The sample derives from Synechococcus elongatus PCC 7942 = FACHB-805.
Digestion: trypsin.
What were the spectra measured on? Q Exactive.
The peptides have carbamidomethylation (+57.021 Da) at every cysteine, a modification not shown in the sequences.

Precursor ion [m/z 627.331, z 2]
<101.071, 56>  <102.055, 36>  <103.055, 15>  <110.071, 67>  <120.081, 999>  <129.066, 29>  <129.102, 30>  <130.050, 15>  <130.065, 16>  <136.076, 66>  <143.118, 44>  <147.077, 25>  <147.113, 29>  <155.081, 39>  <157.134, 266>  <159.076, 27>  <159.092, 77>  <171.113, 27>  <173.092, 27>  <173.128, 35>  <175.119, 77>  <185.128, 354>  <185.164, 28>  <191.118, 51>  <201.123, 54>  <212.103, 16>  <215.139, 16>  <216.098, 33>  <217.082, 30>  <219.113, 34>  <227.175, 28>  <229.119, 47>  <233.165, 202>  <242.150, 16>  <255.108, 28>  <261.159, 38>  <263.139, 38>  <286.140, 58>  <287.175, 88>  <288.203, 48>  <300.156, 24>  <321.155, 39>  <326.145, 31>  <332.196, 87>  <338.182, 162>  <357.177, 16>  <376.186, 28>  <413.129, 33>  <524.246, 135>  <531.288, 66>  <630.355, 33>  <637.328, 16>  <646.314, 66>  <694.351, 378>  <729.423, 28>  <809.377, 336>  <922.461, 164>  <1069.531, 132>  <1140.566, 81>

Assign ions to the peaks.
| m/z | ion |
|---|---|
| 338.182 | y2 +RY |
| 524.246 | y4 +AD |
| 637.328 | y5 +I |
| 694.351 | y6 +G |
| 809.377 | y7 +D |
| 922.461 | y8 +L |
| 1069.531 | y9 +F |
| 1140.566 | y10 +A |
| 185.128 | b2 +IA |
| 332.196 | b3 +F |
| 321.155 | y2-NH3 |
| 157.134 | a2 |
| 143.118 | internal-GI-CO |
| 171.113 | internal-GI |
| 191.118 | internal-AF-CO |
| 201.123 | internal-LD-CO |
| 219.113 | internal-AF |
| 229.119 | internal-LD |
| 233.165 | internal-FL-CO |
| 242.150 | internal-GIA |
| 261.159 | internal-FL |
| 286.140 | internal-LDG |
| 300.156 | internal-IAD |
| 357.177 | internal-DGIA |
| 376.186 | internal-FLD |
| 120.081 | imm F |
| 136.076 | imm Y |

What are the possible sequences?
IAFLDGIADRY [0.99]

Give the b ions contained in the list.
b2 and b3.

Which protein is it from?
ATP synthase subunit delta (atpH, Q31RF2), residues 88 to 98.

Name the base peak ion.
mz=120.081; ion=imm F; description=the immonium ion of phenylalanine